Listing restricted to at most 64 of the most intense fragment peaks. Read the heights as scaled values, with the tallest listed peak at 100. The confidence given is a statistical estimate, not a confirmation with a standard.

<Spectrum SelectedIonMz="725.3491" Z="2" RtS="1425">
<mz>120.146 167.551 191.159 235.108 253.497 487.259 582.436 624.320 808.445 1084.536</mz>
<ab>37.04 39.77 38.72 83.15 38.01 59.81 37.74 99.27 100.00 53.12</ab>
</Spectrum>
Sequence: YAMFEAIHGSAPR (probable)
Modified residues: none
Formula: C65H96N18O18S
Error: -2.4 ppm
Explained intensity: 67%
Bond coverage: 5 of 12
Residues the ladder does not order: Y1-A2, F4-E5, A6-I7, G9-R13
Marked peaks: 235.108 (b2+), 487.259 (y5+), 624.320 (y6+), 808.445 (y8+), 1084.536 (y10+)

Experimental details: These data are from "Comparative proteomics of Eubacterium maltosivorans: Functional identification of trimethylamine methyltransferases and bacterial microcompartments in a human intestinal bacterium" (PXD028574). Biological source: Eubacterium maltosivorans. The sample: material: cells; medium: basal medium with 2.5 g/L peptone and 2.5 g/L yeast extract; treatment: betaine; dose: 20 mM; time: late exponential phase. Proteins were cut into peptides with trypsin. Peptides were fragmented with HCD and the spectra were recorded on Orbitrap Exploris 480.